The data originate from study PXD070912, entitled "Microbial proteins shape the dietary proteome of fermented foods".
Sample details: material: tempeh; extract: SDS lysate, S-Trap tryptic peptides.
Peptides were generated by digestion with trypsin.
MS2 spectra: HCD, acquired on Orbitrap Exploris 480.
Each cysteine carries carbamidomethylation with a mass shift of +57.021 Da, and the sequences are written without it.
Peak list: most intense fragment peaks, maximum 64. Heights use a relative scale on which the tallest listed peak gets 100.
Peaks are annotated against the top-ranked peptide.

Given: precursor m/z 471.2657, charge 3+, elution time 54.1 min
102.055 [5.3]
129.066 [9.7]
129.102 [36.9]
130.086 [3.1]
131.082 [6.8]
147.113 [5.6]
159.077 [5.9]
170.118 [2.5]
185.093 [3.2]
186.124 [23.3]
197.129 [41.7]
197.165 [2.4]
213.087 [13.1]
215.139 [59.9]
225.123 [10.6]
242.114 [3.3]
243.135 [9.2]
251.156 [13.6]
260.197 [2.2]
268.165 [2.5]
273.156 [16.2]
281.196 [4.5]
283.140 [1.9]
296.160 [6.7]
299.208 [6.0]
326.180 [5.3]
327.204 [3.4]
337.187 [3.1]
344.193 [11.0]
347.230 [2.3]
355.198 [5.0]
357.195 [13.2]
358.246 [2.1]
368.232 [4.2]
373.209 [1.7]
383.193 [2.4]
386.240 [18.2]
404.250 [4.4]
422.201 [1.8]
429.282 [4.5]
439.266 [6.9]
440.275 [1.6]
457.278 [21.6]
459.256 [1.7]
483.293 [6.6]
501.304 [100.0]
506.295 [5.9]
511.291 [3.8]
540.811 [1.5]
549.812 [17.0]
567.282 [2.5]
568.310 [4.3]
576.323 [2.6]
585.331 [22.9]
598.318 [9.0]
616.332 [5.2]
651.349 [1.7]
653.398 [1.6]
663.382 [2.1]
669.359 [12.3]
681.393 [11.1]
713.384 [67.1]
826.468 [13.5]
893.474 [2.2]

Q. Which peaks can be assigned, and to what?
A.
y1	147.11
y2	260.20
y3	347.23
y4	404.25
y5	501.30
y5 2+	251.16
y6	616.33
y7	713.38
y7 2+	357.20
y8	826.47
y10 2+	506.30
y11 2+	549.81
y12 2+	585.33
b2	243.14
y1-H2O	129.10
y1-NH3	130.09
y4-H2O	386.24
y5-H2O	483.29
y6-H2O	598.32
y11-H2O 2+	540.81
y12-H2O 2+	576.32
b2-H2O	225.12
b3-H2O	296.16
b4-H2O	383.19
b6-H2O	568.31
b7-H2O	681.39
b9-H2O	893.47
a1	102.06
a2	215.14
AS-CO internal	131.08
AS internal	159.08
PD-CO internal	185.09
GK internal	186.12
PD internal	213.09
PGS internal	242.11
SGK internal	273.16
GKI internal	299.21
ASGK internal	344.19
PGSL internal	355.20
PDPGSL internal	567.28

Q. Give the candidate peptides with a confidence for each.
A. EIASGKIPDPGSLK
Chance of being right: 0.99

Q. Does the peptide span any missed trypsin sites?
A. 1, on the C-terminal side of K6.

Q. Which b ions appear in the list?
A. b2.

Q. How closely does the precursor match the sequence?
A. Calculated m/z 471.2646 implies an error of +2.4 ppm.

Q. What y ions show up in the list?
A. y1, y2, y3, y4, y5, y6, y7, y8, y10, y11 and y12.